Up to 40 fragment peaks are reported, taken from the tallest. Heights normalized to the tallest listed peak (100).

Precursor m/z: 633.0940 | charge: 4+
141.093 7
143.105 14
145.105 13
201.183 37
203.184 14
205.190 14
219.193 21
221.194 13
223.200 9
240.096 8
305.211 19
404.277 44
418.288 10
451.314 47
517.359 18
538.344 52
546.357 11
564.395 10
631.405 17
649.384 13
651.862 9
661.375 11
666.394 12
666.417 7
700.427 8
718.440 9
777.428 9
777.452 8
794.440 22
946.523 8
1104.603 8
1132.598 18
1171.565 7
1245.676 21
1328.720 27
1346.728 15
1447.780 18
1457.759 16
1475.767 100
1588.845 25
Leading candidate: [iTRAQ8plex]-LQDREWLTELFQQSK[iTRAQ8plex]
Match probability: 0.90
Not ruled out: -
Mods: an iTRAQ 8-plex tag on the N-terminus and an iTRAQ 8-plex tag on K15
Chemical formula: C100[13C]14H181N29[15N]2O33
Precursor error: -15.0 ppm
Intensity explained: 59%
Bond coverage: 12 of 14
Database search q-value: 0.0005
Protein match: Eukaryotic translation initiation factor 4 gamma 2 (EIF4G2, A0ABI7YNH9)
Protein's organism: Felis catus
Observed mass: 2528.347 Da
Residues the ladder does not order: R4-E5, F11-Q12
Fragment annotation: y1 = 451.314, y2 = 538.344, y3 = 666.394, b1 = 418.288, b2 = 546.357, b3 = 661.375, b5 = 946.523, b6 = 1132.598, b7 = 1245.676, b8 = 1346.728, b9 = 1475.767, b10 = 1588.845, y3-NH3 = 649.384, y4-NH3 = 777.428, b8-H2O = 1328.720, b9-H2O = 1457.759, a6 = 1104.603, a9 = 1447.780, cleaved tag = 305.211

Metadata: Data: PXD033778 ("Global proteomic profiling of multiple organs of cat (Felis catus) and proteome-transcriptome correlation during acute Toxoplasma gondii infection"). The sample analysed here came from Felis catus. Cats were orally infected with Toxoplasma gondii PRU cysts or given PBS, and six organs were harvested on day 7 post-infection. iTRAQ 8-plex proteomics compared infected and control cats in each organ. Conditions of this sample: time: 7 days post-infection. Protease used: trypsin. Note that the instrument was TripleTOF 5600.